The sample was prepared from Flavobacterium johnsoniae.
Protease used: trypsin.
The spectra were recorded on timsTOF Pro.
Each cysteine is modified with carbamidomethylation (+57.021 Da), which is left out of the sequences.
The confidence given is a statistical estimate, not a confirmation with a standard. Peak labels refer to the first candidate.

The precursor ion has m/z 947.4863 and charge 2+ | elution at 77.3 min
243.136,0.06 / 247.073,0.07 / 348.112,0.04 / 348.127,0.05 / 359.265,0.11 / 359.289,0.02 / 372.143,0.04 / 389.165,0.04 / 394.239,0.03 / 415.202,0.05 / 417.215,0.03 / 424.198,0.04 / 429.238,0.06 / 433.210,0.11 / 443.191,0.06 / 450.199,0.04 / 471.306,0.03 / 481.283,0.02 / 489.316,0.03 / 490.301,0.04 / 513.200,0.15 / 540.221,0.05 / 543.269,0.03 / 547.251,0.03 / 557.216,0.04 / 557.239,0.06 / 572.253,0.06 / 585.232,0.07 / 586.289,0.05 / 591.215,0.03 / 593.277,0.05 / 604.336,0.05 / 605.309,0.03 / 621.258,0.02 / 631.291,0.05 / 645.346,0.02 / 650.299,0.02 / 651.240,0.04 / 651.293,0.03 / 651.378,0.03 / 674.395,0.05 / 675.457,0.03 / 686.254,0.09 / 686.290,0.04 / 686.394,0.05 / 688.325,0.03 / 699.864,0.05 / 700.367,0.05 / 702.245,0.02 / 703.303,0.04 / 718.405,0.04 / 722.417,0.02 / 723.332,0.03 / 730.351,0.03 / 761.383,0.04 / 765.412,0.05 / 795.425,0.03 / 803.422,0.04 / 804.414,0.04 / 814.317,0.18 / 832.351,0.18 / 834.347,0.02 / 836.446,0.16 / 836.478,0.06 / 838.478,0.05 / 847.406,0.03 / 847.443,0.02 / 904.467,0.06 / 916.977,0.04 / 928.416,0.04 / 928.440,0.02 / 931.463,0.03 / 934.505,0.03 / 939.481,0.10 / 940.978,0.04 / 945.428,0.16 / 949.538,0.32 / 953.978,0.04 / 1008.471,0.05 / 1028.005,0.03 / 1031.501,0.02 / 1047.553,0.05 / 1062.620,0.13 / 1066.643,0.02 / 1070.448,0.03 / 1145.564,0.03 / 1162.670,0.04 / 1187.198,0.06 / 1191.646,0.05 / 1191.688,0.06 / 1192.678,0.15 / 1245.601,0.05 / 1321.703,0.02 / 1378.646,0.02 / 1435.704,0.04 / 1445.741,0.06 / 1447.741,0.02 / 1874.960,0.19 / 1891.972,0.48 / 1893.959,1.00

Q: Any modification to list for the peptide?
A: No, none to report.

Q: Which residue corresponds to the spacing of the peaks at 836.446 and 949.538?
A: The spacing comes out at 113.092. That corresponds to leucine or isoleucine (L/I), residue mass 113.084.

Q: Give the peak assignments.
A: 359.265 y3 | 651.378 y5 | 722.417 y6 | 836.446 y7 | 949.538 y8 | 1062.620 y9 | 1191.646 y10 | 247.073 b2 | 348.127 b3 | 703.303 b6 | 832.351 b7 | 945.428 b8 | 765.412 y13-17^2 | 443.191 b4-18 | 557.239 b5-18 | 686.290 b6-17 | 928.416 b8-17 | 1893.959 precursor

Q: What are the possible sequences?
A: MDTINQEIINAYEVIK
Chance of being right: 0.99

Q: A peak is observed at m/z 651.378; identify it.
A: The m/z 651.378 peak is y5, meaning the last 5 residues (YEVIK), charge 1+.